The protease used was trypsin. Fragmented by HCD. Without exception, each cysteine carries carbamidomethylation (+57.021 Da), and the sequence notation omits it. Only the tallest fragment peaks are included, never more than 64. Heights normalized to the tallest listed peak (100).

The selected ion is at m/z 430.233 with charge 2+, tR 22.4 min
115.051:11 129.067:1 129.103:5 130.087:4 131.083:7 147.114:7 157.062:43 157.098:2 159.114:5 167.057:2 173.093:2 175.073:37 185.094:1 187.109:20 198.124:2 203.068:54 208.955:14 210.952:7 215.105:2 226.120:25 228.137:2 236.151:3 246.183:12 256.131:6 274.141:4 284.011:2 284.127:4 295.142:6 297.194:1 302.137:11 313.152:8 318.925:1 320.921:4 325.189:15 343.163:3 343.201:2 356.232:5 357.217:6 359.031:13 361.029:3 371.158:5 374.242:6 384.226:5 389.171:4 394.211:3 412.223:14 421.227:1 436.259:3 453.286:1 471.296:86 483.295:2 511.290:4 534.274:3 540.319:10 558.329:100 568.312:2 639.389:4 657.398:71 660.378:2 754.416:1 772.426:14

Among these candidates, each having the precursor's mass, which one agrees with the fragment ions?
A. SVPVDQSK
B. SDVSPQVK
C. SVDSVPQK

B
b and y ions matched: 3 for A, 11 for B and 8 for C.

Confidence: very strong
Peak labels: {"y1-H2O": 129.103, "y1-NH3": 130.087, "y1": 147.114, "int(SP-CO)": 157.098, "int(VS-CO)": 159.114, "a2": 175.073, "int(SP)": 185.094, "int(VS)": 187.109, "int(PQ-CO)": 198.124, "b2": 203.068, "int(DV)": 215.105, "int(PQ)": 226.120, "int(QV)": 228.137, "y4^2": 236.151, "y2": 246.183, "a3": 274.141, "b3-H2O": 284.127, "int(SPQ-H2O)": 295.142, "b3": 302.137, "int(SPQ)": 313.152, "int(PQV)": 325.189, "y3-H2O": 356.232, "y3-NH3": 357.217, "b4-H2O": 371.158, "y3": 374.242, "b4": 389.171, "int(VSPQ)": 412.223, "p-H2O^2": 421.227, "y4-H2O": 453.286, "y4": 471.296, "y5-H2O": 540.319, "y5": 558.329, "y6-H2O": 639.389, "y6": 657.398, "y7-H2O": 754.416, "y7": 772.426}